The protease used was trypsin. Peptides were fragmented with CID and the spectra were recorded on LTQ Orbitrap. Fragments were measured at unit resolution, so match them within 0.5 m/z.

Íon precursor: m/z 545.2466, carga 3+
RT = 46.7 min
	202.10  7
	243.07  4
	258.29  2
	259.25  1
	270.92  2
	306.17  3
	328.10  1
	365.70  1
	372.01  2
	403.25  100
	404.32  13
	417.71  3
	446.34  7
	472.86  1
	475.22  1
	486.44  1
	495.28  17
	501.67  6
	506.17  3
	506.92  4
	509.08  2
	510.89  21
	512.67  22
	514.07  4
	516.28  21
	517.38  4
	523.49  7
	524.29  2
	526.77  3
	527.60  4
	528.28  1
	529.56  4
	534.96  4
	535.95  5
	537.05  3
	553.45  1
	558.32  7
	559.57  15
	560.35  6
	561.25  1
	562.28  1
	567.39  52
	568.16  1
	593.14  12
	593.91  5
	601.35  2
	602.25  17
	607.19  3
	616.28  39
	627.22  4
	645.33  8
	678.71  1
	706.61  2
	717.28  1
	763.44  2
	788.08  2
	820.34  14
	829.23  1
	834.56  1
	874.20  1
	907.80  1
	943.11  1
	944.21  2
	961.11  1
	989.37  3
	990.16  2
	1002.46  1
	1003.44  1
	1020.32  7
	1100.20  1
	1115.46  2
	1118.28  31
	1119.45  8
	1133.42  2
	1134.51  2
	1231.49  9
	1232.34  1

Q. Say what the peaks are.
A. 306.17 is y2 +MR | 403.25 is y3 +P | 202.10 is y3++ | 516.28 is y4 +I | 645.33 is y5 +E | 989.37 is b8 | 495.28 is b8++ | 1118.28 is b9 +E | 559.57 is b9++ | 1231.49 is b10 +I | 616.28 is b10++ | 446.34 is b8-H3PO4++ | 510.89 is b9-H3PO4++ | 567.39 is b10-H3PO4++ | 404.32 is y3 M+1 | 517.38 is y4 M+1 | 1119.45 is b9 M+1 | 1232.34 is b10 M+1

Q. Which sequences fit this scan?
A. LLHLDS[Phospho]DDEIPMR (high)

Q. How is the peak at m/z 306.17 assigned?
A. m/z 306.17 is due to y2, that is, the last 2 residues (MR), charge 1+.

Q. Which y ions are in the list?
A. y2, y3, y4 and y5.